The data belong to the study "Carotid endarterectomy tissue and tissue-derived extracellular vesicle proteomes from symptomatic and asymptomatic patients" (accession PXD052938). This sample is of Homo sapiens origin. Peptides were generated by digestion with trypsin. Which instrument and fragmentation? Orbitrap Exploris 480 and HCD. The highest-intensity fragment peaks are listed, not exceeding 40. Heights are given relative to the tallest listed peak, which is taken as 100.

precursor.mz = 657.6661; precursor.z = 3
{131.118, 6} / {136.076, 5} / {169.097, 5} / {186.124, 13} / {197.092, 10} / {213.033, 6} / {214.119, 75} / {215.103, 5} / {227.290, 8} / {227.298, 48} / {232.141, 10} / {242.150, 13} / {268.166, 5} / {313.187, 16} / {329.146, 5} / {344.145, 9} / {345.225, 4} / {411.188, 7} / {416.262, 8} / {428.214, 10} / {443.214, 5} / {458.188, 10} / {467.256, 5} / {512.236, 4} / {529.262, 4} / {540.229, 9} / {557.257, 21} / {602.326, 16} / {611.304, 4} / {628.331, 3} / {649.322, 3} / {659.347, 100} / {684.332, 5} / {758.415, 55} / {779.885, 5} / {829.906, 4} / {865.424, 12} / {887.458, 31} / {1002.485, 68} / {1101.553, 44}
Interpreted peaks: 684.332 [y6], 829.906 [y15++], 865.424 [y16++ +A], 242.150 [b2 +LQ], 313.187 [b3 +A], 529.262 [y5-H2O]
Candidate peptides:
1. LQATLDM[+15.9949]QSGIIHAAEEK, 0.60
Probably co-isolated: VNVDEVGGEALGR (2+, m/z 657.84): 214.119 [b2], 232.141 [y2], 345.225 [y3], 416.262 [y4], 428.214 [b4], 557.257 [b5], 602.326 [y6], 659.347 [y7], 758.415 [y8], 887.458 [y9], 1002.485 [y10], 1101.553 [y11]